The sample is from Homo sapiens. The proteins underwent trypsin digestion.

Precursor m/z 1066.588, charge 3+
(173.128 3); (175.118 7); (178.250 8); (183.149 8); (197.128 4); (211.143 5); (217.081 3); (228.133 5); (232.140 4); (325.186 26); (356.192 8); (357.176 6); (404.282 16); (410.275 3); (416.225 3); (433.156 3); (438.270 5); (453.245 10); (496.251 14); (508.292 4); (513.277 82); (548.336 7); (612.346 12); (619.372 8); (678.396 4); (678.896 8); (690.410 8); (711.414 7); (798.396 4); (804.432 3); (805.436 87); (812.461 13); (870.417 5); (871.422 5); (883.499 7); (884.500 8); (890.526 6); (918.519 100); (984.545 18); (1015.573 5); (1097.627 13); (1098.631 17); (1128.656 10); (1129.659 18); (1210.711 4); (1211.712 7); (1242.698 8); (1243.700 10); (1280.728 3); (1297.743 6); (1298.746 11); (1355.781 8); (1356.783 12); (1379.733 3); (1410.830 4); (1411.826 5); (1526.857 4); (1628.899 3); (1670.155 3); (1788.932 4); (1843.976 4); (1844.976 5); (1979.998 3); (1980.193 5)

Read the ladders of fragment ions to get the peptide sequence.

With a charge of 3+, the precursor at m/z 1066.588 amounts to 3196.742 Da as a neutral molecule.

From a start of water plus a proton (19.018), the y ions read from the C-terminal end:
y1 175.118: +156.100 = R
y2 232.140: +57.022 = G
y4 416.225: +184.085 = a gap that could be P + S
y5 513.277: +97.052 = P
y6 612.346: +99.069 = V
y7 711.414: +99.068 = V
y8 812.461: +101.047 = T
y9 883.499: +71.038 = A
y10 984.545: +101.046 = T
y11 1097.627: +113.082 = L/I
y12 1210.711: +113.084 = L/I
y13 1297.743: +87.032 = S
y14 1410.830: +113.087 = L/I
End of the y ladder to MH+: 1786.92 = residues left unassigned

b ladder, starting at 1.007 for a proton, read from the N-terminus:
b1 404.282: +403.275 = V with the terminal +304.21
b3 548.336: +144.054 = a gap that could be G + S
b4 619.372: +71.036 = A
b5 690.410: +71.038 = A
b6 805.436: +115.026 = D
b7 918.519: +113.083 = L/I
b8 1015.573: +97.054 = P
b9 1128.656: +113.083 = L/I
b10 1242.698: +114.042 = N
b11 1355.781: +113.083 = L/I

Between the cleavages of b 1355.781 and y 1410.830, by the precursor mass: 432.15 = residues left unassigned

Sequence with mass gaps: [TMTpro]-V[144.054 Da]AADLPLNL[432.15 Da]LSLLTATVVP[184.085 Da]GR. Leu and Ile weigh the same, so both are written L.

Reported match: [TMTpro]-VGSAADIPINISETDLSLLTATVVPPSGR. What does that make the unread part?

Gap 144.054 -> GS (144.053)
Gap 432.15 -> SETD (432.149)
Gap 184.085 -> PS (184.085)
Whole peptide: calculated 3196.752 Da, measured 3196.742.

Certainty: 0.99
Fragment annotation:
| m/z | ion |
|---|---|
| 175.12 | y1 |
| 232.14 | y2 |
| 416.23 | y4 |
| 513.28 | y5 |
| 612.35 | y6 |
| 711.41 | y7 |
| 812.46 | y8 |
| 883.50 | y9 |
| 984.55 | y10 |
| 1097.63 | y11 |
| 1210.71 | y12 |
| 1297.74 | y13 |
| 1410.83 | y14 |
| 404.28 | b1 |
| 548.34 | b3 |
| 619.37 | b4 |
| 690.41 | b5 |
| 805.44 | b6 |
| 918.52 | b7 |
| 1015.57 | b8 |
| 1128.66 | b9 |
| 1242.70 | b10 |
| 1355.78 | b11 |
| 496.25 | y5-NH3 |
| 1280.73 | y13-NH3 |
| 890.53 | a7 |
| 183.15 | internal IP-CO |
| 197.13 | internal VP |
| 211.14 | internal IP |
| 217.08 | internal SE |
| 228.13 | internal IN |
| 325.19 | internal PIN |
| 433.16 | internal SETD |
| 438.27 | internal IPIN |
| 884.50 | y9 13C |
| 1098.63 | y11 13C |
| 1243.70 | b10 13C |
| 1356.78 | b11 13C |
| 1411.83 | y14 13C |